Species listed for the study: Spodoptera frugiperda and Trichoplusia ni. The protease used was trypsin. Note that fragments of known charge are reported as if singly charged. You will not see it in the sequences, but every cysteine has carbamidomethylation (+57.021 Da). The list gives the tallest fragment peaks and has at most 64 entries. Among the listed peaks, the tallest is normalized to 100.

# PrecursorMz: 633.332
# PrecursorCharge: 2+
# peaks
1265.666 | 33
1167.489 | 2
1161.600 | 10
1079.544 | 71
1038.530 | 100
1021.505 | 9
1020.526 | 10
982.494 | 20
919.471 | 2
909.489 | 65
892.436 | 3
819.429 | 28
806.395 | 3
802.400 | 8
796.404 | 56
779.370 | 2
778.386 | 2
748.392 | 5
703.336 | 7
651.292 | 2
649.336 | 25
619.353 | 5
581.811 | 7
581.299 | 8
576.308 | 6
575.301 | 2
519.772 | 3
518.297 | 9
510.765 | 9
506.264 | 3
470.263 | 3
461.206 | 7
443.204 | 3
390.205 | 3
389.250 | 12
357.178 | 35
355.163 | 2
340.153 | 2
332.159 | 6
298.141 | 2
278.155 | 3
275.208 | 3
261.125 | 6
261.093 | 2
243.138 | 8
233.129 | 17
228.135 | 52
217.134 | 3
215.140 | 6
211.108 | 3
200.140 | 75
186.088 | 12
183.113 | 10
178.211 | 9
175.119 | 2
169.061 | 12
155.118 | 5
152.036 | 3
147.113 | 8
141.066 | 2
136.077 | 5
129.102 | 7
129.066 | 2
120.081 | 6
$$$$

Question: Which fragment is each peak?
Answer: {"147.113": "y1", "275.208": "y2", "389.250": "y3", "518.297": "y4", "649.336": "y5", "796.404": "y6", "909.489": "y7", "1038.530": "y8", "519.772": "y8(2+)", "576.308": "y9(2+)", "228.135": "b2", "357.178": "b3", "470.263": "b4", "129.102": "y1-H2O", "778.386": "y6-H2O", "779.370": "y6-NH3", "1020.526": "y8-H2O", "1021.505": "y8-NH3", "510.765": "y8-H2O(2+)", "211.108": "b2-NH3", "340.153": "b3-NH3", "200.140": "a2", "1265.666": "precursor", "261.093": "int ME", "390.205": "int ELF", "120.081": "immonium F"}

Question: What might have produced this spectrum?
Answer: NLELFMENKK
Estimated confidence: 0.99

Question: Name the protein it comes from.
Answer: DNA topoisomerase I (LOC118273729, A0A2H1WTL6, Spodoptera frugiperda), residues 715 to 724; number of other genes with the same peptide: 1.

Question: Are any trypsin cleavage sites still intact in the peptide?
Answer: 1 in total, after K9.

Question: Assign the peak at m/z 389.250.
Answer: The annotation at m/z 389.250 is y3, which stands for the last 3 residues (NKK), charge 1+.